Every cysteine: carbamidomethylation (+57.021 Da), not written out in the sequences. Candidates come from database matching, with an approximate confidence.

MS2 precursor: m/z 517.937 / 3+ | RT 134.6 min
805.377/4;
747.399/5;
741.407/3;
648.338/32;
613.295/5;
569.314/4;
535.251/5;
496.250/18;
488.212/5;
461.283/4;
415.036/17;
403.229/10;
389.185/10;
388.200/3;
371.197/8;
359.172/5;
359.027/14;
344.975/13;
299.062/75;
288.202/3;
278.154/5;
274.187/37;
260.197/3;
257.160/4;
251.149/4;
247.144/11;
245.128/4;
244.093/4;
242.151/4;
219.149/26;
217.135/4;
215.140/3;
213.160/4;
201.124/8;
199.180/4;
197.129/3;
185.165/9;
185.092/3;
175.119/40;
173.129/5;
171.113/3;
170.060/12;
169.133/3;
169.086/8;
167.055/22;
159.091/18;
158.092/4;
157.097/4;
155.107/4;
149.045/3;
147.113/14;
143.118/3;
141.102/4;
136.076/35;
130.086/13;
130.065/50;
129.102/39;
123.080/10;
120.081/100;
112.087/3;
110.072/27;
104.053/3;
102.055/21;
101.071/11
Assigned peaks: y1 147.113; y2 278.154; y4 535.251; y5 648.338; y6 747.399; b2 247.144; b7 805.377; y1-H2O 129.102; y1-NH3 130.086; y3-H2O 388.200; y3-NH3 389.185; a2 219.149; int. PFN 359.172; int. PFNE 488.212; immonium Q 101.071; immonium E 102.055; immonium M 104.053; immonium F 120.081
Best match: FVAPFNEVIEQMK
Confidence in the match: 99%
Modified residues: none; Calculated mass: 1550.7803 Da; Taxon: Homo sapiens; Order not shown by the fragments: F1-V2, A3-E7, E10-Q11

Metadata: This one is from Homo sapiens. Sample conditions: strain: primary erythroid progenitor (CFU-E) cells; material: whole cell lysate; clinical group: healthy donor; treatment: unstimulated, growth factor deprived; method: label-free LC-MS/MS, Q Exactive. Digestion of the proteins employed trypsin. The fragmentation method was HCD.